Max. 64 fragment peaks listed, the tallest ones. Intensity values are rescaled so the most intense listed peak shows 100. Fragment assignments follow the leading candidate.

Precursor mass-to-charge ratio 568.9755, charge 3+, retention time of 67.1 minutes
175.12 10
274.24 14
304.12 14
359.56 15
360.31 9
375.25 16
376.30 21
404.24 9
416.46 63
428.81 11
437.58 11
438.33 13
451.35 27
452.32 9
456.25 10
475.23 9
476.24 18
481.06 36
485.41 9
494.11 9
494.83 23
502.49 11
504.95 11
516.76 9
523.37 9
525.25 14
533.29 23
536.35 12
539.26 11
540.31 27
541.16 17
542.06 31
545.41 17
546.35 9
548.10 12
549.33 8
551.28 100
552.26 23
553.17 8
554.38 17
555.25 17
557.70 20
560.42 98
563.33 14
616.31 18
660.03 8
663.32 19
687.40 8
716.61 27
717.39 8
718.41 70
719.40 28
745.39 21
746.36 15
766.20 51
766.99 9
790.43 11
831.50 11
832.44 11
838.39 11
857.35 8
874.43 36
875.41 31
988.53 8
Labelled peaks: 175.12 is y1 +R | 274.24 is y2 +V | 616.31 is y5 +NDL | 745.39 is y6 +E | 874.43 is y7 +E | 533.29 is b2 +[+304.2071]-DL | 718.41 is b4 +GQ | 831.50 is b5 +I | 416.46 is b5²⁺ | 481.06 is b6²⁺ +E | 545.41 is b7²⁺ +E | 660.03 is b9²⁺ +ND | 716.61 is b10²⁺ +L | 766.20 is b11²⁺ +V | 719.40 is b4 iso1
Sequences that fit:
* [+304.2071]-DLGQIEENDLVR, very high, 99%
PTMs: a TMTpro tag on the N-terminus
Elemental formula: C66[13C]7H122N18[15N]2O26
Mass error: +1.9 ppm
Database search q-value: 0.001
Protein match: Disco-interacting protein 2 homolog B (DIP2B, Q9P265)
Position in protein: 975-986
Observed mass: 1703.905 Da
Stretches of unproven order: D1-L2, G3-Q4, N8-D9

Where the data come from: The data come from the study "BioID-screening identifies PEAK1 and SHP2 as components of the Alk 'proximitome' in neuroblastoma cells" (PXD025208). The specimen is from Homo sapiens. Protease used: trypsin. Fragmentation was carried out by CID, with Orbitrap Fusion Lumos as the instrument. Fragment tolerance: 0.5 m/z.